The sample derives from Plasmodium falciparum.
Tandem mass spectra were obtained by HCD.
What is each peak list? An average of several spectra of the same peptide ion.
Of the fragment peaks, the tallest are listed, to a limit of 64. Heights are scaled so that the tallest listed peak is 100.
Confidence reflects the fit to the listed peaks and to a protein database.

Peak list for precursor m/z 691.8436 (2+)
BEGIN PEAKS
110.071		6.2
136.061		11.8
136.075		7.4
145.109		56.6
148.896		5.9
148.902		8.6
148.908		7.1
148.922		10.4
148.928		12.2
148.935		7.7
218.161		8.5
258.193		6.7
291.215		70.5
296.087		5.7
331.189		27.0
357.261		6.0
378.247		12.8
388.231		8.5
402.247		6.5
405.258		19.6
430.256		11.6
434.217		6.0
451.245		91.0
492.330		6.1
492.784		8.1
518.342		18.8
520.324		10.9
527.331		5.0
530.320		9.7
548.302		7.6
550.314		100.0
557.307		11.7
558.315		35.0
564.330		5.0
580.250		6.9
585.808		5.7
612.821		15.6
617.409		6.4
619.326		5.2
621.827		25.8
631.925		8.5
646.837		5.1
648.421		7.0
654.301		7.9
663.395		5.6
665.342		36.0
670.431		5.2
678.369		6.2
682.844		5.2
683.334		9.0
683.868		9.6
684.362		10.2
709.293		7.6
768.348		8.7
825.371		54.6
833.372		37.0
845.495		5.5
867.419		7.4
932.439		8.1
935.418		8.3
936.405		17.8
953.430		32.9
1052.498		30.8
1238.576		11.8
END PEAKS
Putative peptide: [iTRAQ4plex]-WVQC[Carbamidomethyl]DVC[Carbamidomethyl]K[iTRAQ4plex], high, 99%
Formula: C54[13C]6H95N15[15N]2O16S2 | Share of listed intensity explained: 62% | Cleavages seen: 7 of 7 | Organism: Plasmodium falciparum | Residues whose order the peaks leave open: none
What each peak is: 145.109 [intact tag]; 291.215 [y1]; 331.189 [b1]; 430.256 [b2]; 434.217 [y2-NH3]; 451.245 [y2]; 530.320 [a3]; 550.314 [y3]; 558.315 [b3]; 665.342 [y4]; 682.844 [precursor-H2O++]; 683.334 [precursor-NH3++]; 825.371 [y5]; 833.372 [b5]; 932.439 [b6]; 935.418 [y6-H2O]; 936.405 [y6-NH3]; 953.430 [y6]; 1052.498 [y7]